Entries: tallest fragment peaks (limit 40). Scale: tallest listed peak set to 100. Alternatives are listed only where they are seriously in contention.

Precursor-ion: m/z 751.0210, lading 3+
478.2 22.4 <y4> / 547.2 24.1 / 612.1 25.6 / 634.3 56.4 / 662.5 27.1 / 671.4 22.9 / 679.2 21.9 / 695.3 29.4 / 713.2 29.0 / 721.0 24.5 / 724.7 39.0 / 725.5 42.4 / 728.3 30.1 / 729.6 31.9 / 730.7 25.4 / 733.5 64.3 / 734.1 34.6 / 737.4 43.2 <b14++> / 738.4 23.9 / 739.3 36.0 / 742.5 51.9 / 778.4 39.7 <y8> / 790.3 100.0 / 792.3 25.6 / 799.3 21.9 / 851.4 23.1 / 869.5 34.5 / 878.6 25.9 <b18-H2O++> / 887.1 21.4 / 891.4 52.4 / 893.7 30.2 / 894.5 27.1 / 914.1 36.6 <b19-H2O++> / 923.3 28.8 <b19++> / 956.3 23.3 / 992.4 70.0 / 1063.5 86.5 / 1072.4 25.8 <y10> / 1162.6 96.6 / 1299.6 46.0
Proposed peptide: THSYGTAAMGCVYMGTAAALFK
Confidence: 0.65

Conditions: The protein sample was treated with trypsin for digestion. Fragmented by CID. Expect fragment mass errors of up to 0.5 m/z.